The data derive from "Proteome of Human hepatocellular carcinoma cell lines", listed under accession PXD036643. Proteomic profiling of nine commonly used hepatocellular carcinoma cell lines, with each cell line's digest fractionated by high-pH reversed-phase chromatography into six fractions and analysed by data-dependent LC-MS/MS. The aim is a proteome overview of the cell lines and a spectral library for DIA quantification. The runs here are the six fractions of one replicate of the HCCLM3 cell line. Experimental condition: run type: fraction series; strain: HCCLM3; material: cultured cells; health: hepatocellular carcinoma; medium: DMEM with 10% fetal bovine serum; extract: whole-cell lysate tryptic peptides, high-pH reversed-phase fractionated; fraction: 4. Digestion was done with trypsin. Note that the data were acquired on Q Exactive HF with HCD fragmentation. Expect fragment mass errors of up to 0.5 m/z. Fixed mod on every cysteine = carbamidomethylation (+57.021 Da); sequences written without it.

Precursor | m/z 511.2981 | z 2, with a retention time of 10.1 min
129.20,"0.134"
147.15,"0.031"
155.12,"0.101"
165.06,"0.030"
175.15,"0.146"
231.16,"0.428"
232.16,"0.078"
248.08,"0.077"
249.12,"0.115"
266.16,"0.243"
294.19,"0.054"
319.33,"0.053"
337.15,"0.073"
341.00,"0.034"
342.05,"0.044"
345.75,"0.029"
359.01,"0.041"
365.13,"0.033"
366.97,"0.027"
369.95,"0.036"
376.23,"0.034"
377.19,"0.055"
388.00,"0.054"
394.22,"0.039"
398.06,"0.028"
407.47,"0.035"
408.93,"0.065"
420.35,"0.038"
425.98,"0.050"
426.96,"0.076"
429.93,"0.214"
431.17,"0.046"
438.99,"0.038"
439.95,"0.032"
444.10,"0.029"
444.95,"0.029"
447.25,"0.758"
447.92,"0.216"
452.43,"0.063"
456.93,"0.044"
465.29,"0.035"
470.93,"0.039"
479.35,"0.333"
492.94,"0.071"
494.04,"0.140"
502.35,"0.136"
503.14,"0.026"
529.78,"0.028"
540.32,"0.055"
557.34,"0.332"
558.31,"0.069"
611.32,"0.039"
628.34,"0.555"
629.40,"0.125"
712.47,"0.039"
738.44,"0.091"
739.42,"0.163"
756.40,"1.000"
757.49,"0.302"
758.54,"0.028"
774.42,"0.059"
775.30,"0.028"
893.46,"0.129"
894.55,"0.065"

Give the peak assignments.
175.15  y1
557.34  y5
628.34  y6
756.40  y7
893.46  y8
266.16  b2
394.22  b3
465.29  b4
540.32  y5-NH3
611.32  y6-NH3
738.44  y7-H2O
739.42  y7-NH3
248.08  b2-H2O
249.12  b2-NH3
376.23  b3-H2O
377.19  b3-NH3
447.25  y8^2+ or b4-H2O
502.35  precursor-H2O^2+
558.31  y5 13C
629.40  y6 13C
757.49  y7 13C
894.55  y8 13C

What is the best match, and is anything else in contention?
1. KHQAPTIAR: confident